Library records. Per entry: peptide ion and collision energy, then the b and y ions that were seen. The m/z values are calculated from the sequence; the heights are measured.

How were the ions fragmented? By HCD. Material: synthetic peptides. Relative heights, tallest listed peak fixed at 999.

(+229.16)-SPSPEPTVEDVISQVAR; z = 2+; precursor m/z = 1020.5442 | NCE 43
pic 175.119 intensité 370 [y1]
pic 246.156 intensité 90 [y2]
pic 317.202 intensité 999 [b1]
pic 345.224 intensité 70 [y3]
pic 414.255 intensité 30 [b2]
pic 473.283 intensité 370 [y4]
pic 501.287 intensité 410 [b3]
pic 560.315 intensité 150 [y5]
pic 598.340 intensité 20 [b4]
pic 673.399 intensité 120 [y6]
pic 727.382 intensité 500 [b5]
pic 772.468 intensité 799 [y7]
pic 887.495 intensité 220 [y8]
pic 925.483 intensité 80 [b7]
pic 1016.537 intensité 140 [y9]
pic 1024.551 intensité 40 [b8]
pic 1115.605 intensité 110 [y10]
pic 1153.594 intensité 20 [b9]
pic 1216.653 intensité 90 [y11]
pic 1268.621 intensité 160 [b10]
pic 1313.706 intensité 440 [y12]
pic 1367.689 intensité 30 [b11]
pic 1442.749 intensité 30 [y13]
pic 1539.801 intensité 80 [y14]
pic 1626.833 intensité 20 [y15]
pic 1723.886 intensité 80 [y16]

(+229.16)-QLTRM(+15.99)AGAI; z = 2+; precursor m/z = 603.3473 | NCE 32
pic 132.102 intensité 300 [y1]
pic 203.139 intensité 220 [y2]
pic 260.160 intensité 90 [y3]
pic 358.229 intensité 769 [b1]
pic 364.734 intensité 509 [b4++]
pic 438.252 intensité 290 [b5++]
pic 471.313 intensité 290 [b2]
pic 473.771 intensité 220 [b6++]
pic 502.281 intensité 330 [b7++]
pic 537.800 intensité 999 [b8++]
pic 572.361 intensité 579 [b3]
pic 728.462 intensité 100 [b4]
pic 735.382 intensité 160 [y7]
pic 848.466 intensité 290 [y8]

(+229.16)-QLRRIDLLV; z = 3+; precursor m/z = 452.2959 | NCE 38
pic 118.086 intensité 222 [y1]
pic 231.170 intensité 111 [y2]
pic 358.229 intensité 111 [b1]
pic 392.261 intensité 166 [b4++]
pic 448.803 intensité 111 [b5++]
pic 506.317 intensité 999 [b6++]
pic 562.859 intensité 166 [b7++]

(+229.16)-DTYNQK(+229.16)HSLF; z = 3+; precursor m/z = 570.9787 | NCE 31
pic 166.086 intensité 90 [y1]
pic 345.197 intensité 40 [b1]
pic 446.245 intensité 70 [b2]
pic 503.261 intensité 90 [y4]
pic 604.837 intensité 999 [b6++]
pic 609.308 intensité 140 [b3]
pic 673.367 intensité 200 [b7++]
pic 683.869 intensité 30 [y9++]
pic 716.883 intensité 40 [b8++]
pic 723.351 intensité 120 [b4]
pic 851.410 intensité 70 [b5]
pic 860.519 intensité 30 [y5]

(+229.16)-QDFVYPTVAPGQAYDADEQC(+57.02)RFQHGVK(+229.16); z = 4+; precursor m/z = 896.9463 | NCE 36
pic 120.081 intensité 45 [immonium F]
pic 335.216 intensité 15 [y4++]
pic 358.229 intensité 45 [b1]
pic 376.276 intensité 288 [y1]
pic 473.256 intensité 182 [b2]
pic 475.344 intensité 45 [y2]
pic 532.366 intensité 151 [y3]
pic 550.830 intensité 30 [y7++]
pic 568.621 intensité 15 [y12+++]
pic 620.324 intensité 288 [b3]
pic 630.845 intensité 30 [y8++]
pic 669.424 intensité 91 [y4]
pic 694.875 intensité 76 [y9++]
pic 719.393 intensité 848 [b4]
pic 746.690 intensité 30 [y17+++]
pic 759.396 intensité 257 [y10++]
pic 779.041 intensité 166 [y18+++]
pic 802.720 intensité 30 [y19+++]
pic 816.909 intensité 91 [y11++]
pic 852.428 intensité 454 [y12++]
pic 882.456 intensité 999 [b5]
pic 909.941 intensité 272 [y13++]
pic 944.552 intensité 45 [y6]
pic 991.473 intensité 303 [y14++]
pic 1026.992 intensité 303 [y15++]
pic 1080.556 intensité 212 [b7]
pic 1091.021 intensité 45 [y16++]
pic 1119.532 intensité 242 [y17++]
pic 1168.058 intensité 833 [y18++]
pic 1179.625 intensité 121 [b8]
pic 1203.577 intensité 182 [y19++]
pic 1250.662 intensité 197 [b9]
pic 1517.784 intensité 45 [y10]

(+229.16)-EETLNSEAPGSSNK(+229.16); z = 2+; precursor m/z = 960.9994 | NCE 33
pic 359.213 intensité 310 [b1]
pic 376.276 intensité 280 [y1]
pic 488.255 intensité 370 [b2]
pic 490.319 intensité 150 [y2]
pic 577.351 intensité 150 [y3]
pic 589.303 intensité 350 [b3]
pic 664.383 intensité 80 [y4]
pic 702.387 intensité 240 [b4]
pic 721.404 intensité 70 [y5]
pic 816.430 intensité 230 [b5]
pic 818.457 intensité 999 [y6]
pic 889.494 intensité 330 [y7]
pic 903.462 intensité 120 [b6]
pic 1018.537 intensité 70 [y8]
pic 1032.505 intensité 330 [b7]
pic 1103.542 intensité 350 [b8]
pic 1105.569 intensité 100 [y9]
pic 1219.612 intensité 110 [y10]
pic 1257.616 intensité 10 [b10]
pic 1332.696 intensité 30 [y11]
pic 1344.648 intensité 10 [b11]
pic 1433.743 intensité 30 [y12]
pic 1562.786 intensité 10 [y13]

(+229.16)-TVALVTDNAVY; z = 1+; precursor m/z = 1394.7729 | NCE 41
pic 331.218 intensité 450 [b1]
pic 430.286 intensité 549 [b2]
pic 501.323 intensité 999 [b3]
pic 614.407 intensité 390 [b4]
pic 713.476 intensité 100 [b5]
pic 814.524 intensité 20 [b6]
pic 929.551 intensité 70 [b7]
pic 1043.593 intensité 30 [b8]

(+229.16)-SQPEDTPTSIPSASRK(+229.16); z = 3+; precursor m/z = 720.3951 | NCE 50
pic 317.202 intensité 679 [b1]
pic 376.276 intensité 410 [y1]
pic 437.769 intensité 50 [y6++]
pic 445.261 intensité 999 [b2]
pic 532.377 intensité 20 [y2]
pic 542.314 intensité 30 [b3]
pic 619.409 intensité 20 [y3]
pic 636.877 intensité 10 [y10++]
pic 671.356 intensité 200 [b4]
pic 690.446 intensité 30 [y4]
pic 777.478 intensité 40 [y5]
pic 786.383 intensité 729 [b5]
pic 874.531 intensité 310 [y6]
pic 887.431 intensité 180 [b6]
pic 987.615 intensité 30 [y7]
pic 1074.647 intensité 50 [y8]
pic 1175.695 intensité 40 [y9]
pic 1272.747 intensité 70 [y10]
pic 1373.795 intensité 10 [y11]

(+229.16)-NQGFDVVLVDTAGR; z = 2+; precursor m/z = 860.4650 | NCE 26
pic 175.119 intensité 140 [y1]
pic 232.140 intensité 30 [y2]
pic 303.178 intensité 40 [y3]
pic 344.213 intensité 230 [b1]
pic 404.225 intensité 999 [y4]
pic 472.272 intensité 210 [b2]
pic 519.252 intensité 120 [y5]
pic 529.293 intensité 70 [b3]
pic 618.321 intensité 60 [y6]
pic 676.362 intensité 80 [b4]
pic 731.405 intensité 90 [y7]
pic 791.389 intensité 500 [b5]
pic 830.473 intensité 90 [y8]
pic 890.457 intensité 120 [b6]
pic 929.541 intensité 360 [y9]
pic 989.525 intensité 160 [b7]
pic 1044.568 intensité 60 [y10]
pic 1102.609 intensité 90 [b8]
pic 1191.637 intensité 20 [y11]
pic 1201.678 intensité 70 [b9]
pic 1248.658 intensité 100 [y12]
pic 1316.705 intensité 290 [b10]
pic 1376.717 intensité 50 [y13]
pic 1417.752 intensité 10 [b11]
pic 1545.811 intensité 30 [b13]